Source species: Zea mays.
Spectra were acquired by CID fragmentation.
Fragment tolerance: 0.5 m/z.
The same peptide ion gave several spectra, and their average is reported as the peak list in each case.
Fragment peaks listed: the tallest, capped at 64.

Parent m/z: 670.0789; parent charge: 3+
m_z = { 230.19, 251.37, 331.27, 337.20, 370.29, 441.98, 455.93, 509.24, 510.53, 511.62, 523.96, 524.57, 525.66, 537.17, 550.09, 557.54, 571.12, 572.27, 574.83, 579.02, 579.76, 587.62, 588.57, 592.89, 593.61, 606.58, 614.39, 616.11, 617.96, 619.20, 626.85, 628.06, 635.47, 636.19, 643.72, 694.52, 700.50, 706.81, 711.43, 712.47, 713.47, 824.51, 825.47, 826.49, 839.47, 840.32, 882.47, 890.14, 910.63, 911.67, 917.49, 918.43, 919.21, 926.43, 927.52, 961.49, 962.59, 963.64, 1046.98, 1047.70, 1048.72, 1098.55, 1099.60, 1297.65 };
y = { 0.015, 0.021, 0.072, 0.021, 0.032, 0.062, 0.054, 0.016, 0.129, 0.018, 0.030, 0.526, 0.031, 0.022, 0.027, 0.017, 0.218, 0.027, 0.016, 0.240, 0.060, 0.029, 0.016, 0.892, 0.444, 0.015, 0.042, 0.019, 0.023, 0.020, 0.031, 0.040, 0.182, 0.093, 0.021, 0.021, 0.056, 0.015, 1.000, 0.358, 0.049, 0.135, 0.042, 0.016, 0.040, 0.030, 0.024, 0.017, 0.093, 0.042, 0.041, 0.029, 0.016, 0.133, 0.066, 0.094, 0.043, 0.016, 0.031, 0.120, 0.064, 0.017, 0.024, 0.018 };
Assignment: [+229.1629]-K[+229.1629]LPIHHIPGPEGVR (almost certain)
Formula: C87[13C]8H156N24[15N]2O21
Calculated mass: 2007.2147 Da
Matched intensity: 59%
Bond coverage: 8 of 13
Ions assigned:
ion	m/z
y(3)	331.27
b(4)²⁺	455.93
b(5)²⁺	524.57
b(12)³⁺	579.02
b(6)²⁺	592.89
y(6)	614.39
b(2)	700.50
y(13)²⁺ or y(7)	711.43
y(8)	824.51
y(8) 13C	825.47
b(11)²⁺	839.47
b(4)	910.63
b(4) 13C	911.67
b(13)²⁺	917.49
y(9)	961.49
y(9) 13C	962.59
b(5)	1047.70
b(5) 13C	1048.72
y(10)	1098.55